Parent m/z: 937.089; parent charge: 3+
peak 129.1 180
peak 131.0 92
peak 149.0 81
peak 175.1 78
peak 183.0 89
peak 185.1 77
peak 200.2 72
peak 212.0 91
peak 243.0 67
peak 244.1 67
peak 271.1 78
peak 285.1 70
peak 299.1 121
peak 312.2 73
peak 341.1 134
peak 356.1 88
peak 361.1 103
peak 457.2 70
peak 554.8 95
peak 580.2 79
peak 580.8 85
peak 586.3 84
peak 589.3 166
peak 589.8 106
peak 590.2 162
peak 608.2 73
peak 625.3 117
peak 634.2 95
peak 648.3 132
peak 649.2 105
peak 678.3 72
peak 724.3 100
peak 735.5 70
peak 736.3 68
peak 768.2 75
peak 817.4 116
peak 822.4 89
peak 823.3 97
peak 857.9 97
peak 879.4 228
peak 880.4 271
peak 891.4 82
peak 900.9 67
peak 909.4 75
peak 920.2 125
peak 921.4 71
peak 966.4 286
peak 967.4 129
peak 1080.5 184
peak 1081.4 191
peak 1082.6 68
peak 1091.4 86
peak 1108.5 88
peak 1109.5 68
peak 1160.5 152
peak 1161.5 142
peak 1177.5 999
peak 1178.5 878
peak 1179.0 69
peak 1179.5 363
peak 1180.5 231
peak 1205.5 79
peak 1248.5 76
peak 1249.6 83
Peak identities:
y12 1177.5
y12 13C 1178.5
y10 966.4
y9 879.4
b22 2+ 1081.4
y11 1080.5
y12 2+ 589.3
y12-NH3 1160.5
y6 648.3
y10 13C 967.4
y3 361.1
b14 2+ 724.3
b11-H3PO4 2+ 554.8
b2-NH3 183.0
y8 822.4
b11-H3PO4 1108.5
b5 586.3
a12 1249.6
y1 175.1
y13 1248.5
b9-NH3 909.4
b16-H3PO4 2+ 768.2
b2 200.2
b4 457.2
y7 735.5
b11-H3PO4 13C 1109.5
Best hit: AQKEEGPADS(ph)LALGNAPNSGSSSTVGER (prob. 0.99)
PTMs: phosphorylation on S10 | Elemental formula: C110H182N35O49P | Monoisotopic mass: 2808.2563 Da | Intensity explained: 53% | Source protein: Protein LNK2 (LNK2, F4JCX9) | Protein positions: 624-651 | Organism: Arabidopsis thaliana | Precursor neutral mass: 2808.245 Da | Order not shown by the fragments: A1-Q2, K3-E4, G6-G14, S23-V25, G26-E27

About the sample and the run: Species of origin: Arabidopsis thaliana. Instrument for these spectra: Orbitrap Fusion Lumos. The fragment scans are low resolution (about ±0.5 m/z).